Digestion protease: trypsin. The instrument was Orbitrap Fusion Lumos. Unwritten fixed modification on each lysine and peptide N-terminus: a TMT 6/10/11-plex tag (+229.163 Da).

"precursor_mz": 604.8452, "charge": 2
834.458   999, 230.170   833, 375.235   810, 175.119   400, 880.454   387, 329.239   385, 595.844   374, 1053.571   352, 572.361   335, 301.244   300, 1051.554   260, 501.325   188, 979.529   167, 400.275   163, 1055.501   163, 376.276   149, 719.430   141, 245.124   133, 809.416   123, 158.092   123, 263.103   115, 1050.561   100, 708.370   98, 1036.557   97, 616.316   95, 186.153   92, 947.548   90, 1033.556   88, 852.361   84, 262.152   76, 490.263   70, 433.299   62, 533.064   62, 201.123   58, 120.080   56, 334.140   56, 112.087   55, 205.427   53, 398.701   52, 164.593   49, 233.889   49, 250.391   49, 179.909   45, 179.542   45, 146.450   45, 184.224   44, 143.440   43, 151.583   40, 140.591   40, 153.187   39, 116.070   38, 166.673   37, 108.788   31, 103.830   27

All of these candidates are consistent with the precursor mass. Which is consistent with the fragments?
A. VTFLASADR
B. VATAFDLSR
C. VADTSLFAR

B
For the b and y ions, the match counts are 3 for A, 14 for B and 5 for C.

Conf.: 0.99
Peak assignments: {"834.458": "b(6)", "230.170": "cleaved tag", "375.235": "y(3)", "175.119": "y(1)", "880.454": "y(8)", "329.239": "b(1)", "595.844": "prec-H2O++", "572.361": "b(4)", "301.244": "a(1)", "501.325": "b(3)", "400.275": "b(2)", "719.430": "b(5)", "245.124": "y(2)-NH3", "809.416": "y(7)", "158.092": "y(1)-NH3", "263.103": "FD internal", "708.370": "y(6)", "947.548": "b(7)", "262.152": "y(2)", "490.263": "y(4)", "201.123": "LS internal", "120.080": "Imm-F", "334.140": "AFD internal", "112.087": "Imm-R-NH3"}